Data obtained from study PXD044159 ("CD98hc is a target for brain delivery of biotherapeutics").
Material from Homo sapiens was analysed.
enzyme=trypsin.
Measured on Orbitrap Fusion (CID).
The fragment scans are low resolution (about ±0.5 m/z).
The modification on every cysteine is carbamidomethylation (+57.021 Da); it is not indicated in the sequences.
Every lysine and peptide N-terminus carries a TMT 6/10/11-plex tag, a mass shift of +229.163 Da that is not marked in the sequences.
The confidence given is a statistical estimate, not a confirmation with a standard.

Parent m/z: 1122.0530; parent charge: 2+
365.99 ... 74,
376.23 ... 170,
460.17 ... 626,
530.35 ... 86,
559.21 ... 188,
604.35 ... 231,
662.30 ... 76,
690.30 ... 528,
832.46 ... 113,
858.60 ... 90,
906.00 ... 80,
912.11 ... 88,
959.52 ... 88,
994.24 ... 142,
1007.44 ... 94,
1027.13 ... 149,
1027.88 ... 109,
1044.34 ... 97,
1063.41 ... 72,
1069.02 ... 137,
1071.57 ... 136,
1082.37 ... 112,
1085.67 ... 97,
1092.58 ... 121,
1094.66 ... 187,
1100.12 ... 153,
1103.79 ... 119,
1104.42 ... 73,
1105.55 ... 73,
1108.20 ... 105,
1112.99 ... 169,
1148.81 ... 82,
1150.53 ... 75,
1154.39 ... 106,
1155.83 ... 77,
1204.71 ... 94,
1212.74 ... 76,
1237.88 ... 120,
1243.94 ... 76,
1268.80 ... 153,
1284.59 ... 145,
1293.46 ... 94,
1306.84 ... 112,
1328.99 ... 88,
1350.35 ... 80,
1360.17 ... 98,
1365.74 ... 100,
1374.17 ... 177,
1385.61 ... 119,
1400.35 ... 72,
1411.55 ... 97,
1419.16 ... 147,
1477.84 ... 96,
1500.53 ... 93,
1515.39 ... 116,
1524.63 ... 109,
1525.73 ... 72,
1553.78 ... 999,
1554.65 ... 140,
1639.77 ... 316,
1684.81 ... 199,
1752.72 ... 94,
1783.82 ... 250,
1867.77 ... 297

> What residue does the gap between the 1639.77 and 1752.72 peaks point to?
They sit 112.95 apart, and that matches leucine or isoleucine (L/I) (residue mass 113.08).

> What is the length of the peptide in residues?
A total of 15 residues.

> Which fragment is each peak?
376.23 -> y1 +K, 604.35 -> y3 +LD, 832.46 -> y5 +ID, 1284.59 -> y8 +YCE, 1385.61 -> y9 +T, 1553.78 -> y11 +PA, 1684.81 -> y12 +M, 1783.82 -> y13 +V, 460.17 -> b2 +DD, 559.21 -> b3 +V, 690.30 -> b4 +M, 959.52 -> b7 +PAT, 1411.55 -> b10 +YCE, 1524.63 -> b11 +I, 1639.77 -> b12 +D, 1752.72 -> b13 +L, 1867.77 -> b14 +D, 1105.55 -> b8-NH3, 662.30 -> a4, 1112.99 -> prec-H2O++, 1525.73 -> b11 isotope, 1554.65 -> y11 isotope

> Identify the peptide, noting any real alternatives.
1. DDVMPATYCEIDLDK (prob. 99%)